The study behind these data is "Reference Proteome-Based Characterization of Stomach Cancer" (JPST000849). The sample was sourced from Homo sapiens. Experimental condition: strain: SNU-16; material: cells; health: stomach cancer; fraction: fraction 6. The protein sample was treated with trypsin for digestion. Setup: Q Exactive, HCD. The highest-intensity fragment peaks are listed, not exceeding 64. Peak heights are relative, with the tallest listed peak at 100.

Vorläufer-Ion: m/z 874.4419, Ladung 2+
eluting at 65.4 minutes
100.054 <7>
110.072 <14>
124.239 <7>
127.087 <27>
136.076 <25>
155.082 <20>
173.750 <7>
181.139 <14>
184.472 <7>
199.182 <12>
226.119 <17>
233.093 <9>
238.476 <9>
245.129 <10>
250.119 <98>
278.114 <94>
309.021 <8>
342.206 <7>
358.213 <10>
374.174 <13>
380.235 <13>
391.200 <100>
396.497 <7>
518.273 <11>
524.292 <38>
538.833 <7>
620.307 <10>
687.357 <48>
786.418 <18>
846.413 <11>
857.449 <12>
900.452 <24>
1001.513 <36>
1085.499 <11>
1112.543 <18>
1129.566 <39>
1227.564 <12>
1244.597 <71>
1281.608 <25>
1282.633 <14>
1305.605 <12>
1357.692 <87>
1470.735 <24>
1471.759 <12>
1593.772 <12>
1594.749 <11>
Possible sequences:
* NYILDQTNVYGSAQR[Label:13C(6)]	99%
Mods: a heavy SILAC label on R15
Chemical formula: C69[13C]6H116N22O26
Error: +3.4 ppm
Matched intensity: 73%
Protein: Heterogeneous nuclear ribonucleoprotein U-like protein 1 (HNRNPUL1, Q9BUJ2)
Organism: Homo sapiens
Observed mass: 1746.869 Da
Order not fixed by the main ion series: N1-Y2, A13-Q14
Ion assignments:
391.200: b3
250.119: a2
278.114: b2
1357.692: y12
1244.597: y11
687.357: y6
1129.566: y10
524.292: y5
1001.513: y9
1281.608: b11
136.076: imm. Y
900.452: y8
1470.735: y13
1112.543: y10-NH3
786.418: y7
181.139: y1
380.235: y3
374.174: b3-NH3
1227.564: y11-NH3